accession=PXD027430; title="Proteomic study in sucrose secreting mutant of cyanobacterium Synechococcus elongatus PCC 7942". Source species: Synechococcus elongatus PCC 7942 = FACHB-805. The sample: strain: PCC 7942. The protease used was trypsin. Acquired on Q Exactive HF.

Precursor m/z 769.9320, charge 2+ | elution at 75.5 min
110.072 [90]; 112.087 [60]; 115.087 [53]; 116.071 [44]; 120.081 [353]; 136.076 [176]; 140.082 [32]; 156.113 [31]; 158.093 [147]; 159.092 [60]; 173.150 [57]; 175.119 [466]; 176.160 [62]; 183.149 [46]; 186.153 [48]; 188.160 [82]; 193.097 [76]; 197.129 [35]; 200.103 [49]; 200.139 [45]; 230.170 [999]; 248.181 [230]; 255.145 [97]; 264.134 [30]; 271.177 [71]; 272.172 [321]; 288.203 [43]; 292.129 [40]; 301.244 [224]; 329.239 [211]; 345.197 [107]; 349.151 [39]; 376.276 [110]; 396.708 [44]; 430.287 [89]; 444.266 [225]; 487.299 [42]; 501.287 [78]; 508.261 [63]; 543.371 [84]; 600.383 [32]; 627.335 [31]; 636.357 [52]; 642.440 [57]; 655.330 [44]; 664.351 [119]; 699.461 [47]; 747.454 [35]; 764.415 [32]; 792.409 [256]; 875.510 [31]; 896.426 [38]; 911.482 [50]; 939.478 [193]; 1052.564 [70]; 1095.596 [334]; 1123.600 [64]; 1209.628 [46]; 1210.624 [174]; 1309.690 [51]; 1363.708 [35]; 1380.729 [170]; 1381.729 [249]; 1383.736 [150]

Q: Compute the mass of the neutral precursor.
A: Neutral mass: 1537.849 Da; formula: (m/z − 1.00728) × 2.

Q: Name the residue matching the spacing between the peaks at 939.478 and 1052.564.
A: The gap comes to 113.086. The residue that fits is leucine or isoleucine (L/I), residue mass 113.084.

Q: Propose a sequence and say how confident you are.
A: (+229.16)-VDGYQFLAQLR
Confidence: 99%

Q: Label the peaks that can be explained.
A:
y1 175.119
y2 288.203
y4 487.299
y5 600.383
y6 747.454
y7 875.510
y9 1095.596
y10 1210.624
b1 329.239
b2 444.266
b3 501.287
b4 664.351
b5 792.409
b6 939.478
b7 1052.564
b8 1123.600
y1-NH3 158.093
y2-NH3 271.177
a1 301.244
a4 636.357
a5 764.415
a6 911.482
AQ internal 200.103
YQ-CO internal 264.134
YQ internal 292.129
GYQ internal 349.151
Imm-R-NH3 112.087
Imm-F 120.081
Imm-Y 136.076
whole tag 230.170
Likely also present: (+229.16)-VTLVGFGSFEPR, charge 2, m/z 769.43; its peaks: y2 272.172, b2 430.287, b3 543.371, b4 642.440, b5 699.461, y8 896.426, y11 1209.628